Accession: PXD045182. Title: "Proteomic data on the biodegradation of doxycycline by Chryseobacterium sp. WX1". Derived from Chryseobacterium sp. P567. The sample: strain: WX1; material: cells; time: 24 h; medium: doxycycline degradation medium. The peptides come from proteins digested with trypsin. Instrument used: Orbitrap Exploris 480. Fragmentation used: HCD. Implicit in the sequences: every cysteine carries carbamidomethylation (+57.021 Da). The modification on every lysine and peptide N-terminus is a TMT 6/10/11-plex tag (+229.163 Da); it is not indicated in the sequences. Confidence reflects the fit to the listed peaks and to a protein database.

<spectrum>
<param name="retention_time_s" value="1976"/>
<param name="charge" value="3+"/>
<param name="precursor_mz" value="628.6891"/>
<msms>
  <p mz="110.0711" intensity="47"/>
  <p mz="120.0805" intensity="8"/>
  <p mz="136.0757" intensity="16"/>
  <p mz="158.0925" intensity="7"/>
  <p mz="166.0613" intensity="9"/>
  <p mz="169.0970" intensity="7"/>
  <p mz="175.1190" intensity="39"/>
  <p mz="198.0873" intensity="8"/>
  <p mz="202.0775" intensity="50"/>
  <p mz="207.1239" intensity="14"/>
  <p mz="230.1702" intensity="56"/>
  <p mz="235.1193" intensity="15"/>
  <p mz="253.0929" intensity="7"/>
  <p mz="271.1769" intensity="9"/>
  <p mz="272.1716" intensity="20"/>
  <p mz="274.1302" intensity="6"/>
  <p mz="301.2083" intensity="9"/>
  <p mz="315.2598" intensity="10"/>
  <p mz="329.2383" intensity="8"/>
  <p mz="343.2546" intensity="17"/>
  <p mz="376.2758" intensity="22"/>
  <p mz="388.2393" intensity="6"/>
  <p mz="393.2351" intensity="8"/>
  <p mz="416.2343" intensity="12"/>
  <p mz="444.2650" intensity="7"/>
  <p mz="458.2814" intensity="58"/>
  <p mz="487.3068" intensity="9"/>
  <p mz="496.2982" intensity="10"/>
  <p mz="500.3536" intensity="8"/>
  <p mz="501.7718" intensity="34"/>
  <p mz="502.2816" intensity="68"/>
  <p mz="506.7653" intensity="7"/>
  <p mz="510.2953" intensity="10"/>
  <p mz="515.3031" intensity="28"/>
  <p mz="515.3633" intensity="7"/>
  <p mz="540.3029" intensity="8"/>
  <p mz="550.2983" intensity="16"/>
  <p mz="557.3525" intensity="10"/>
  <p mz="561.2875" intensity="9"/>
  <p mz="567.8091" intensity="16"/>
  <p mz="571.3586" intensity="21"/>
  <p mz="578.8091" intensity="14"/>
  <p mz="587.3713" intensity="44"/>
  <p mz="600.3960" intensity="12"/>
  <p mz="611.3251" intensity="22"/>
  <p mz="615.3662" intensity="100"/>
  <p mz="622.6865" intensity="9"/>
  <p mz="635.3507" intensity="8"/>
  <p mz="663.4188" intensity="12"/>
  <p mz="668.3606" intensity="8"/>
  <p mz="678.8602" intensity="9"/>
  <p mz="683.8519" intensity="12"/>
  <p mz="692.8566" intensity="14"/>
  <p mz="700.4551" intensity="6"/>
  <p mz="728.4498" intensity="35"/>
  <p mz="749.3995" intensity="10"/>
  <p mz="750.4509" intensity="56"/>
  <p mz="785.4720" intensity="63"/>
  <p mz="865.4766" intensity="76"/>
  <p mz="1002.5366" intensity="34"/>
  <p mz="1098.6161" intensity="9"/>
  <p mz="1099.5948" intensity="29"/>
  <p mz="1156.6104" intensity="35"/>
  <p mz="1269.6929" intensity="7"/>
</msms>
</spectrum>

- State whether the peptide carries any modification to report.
  Negative.

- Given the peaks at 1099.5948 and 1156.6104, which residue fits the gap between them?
  The separation is 57.0156, consistent with glycine (G) at residue mass 57.0215.

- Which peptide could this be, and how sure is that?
  ASGGILGPHDSYLVLR [very high, 99%]

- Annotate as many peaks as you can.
  Imm-H: 110.07
Imm-Y: 136.08
y1-NH3: 158.09
y1: 175.12
internal PH-CO: 207.12
cleaved tag: 230.17
internal PH: 235.12
internal HD: 253.09
y2-NH3: 271.18
b1: 301.21
b2: 388.24
y4: 500.35
y8^2+: 501.77
b4: 502.28
b9^2+: 510.30
y9^2+: 550.30
b10^2+: 567.81
y10^2+: 578.81
a5: 587.37
b11^2+: 611.33
b5: 615.37
p-H2O^3+: 622.69
y11^2+: 635.35
y5: 663.42
b12-H2O^2+: 683.85
b12^2+: 692.86
a6: 700.46
b6: 728.45
b13^2+: 749.40
y6: 750.45
b7: 785.47
y7: 865.48
y8: 1002.54
y9: 1099.59
y10: 1156.61
y11: 1269.69

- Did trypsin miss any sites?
  Missed cleavages: none.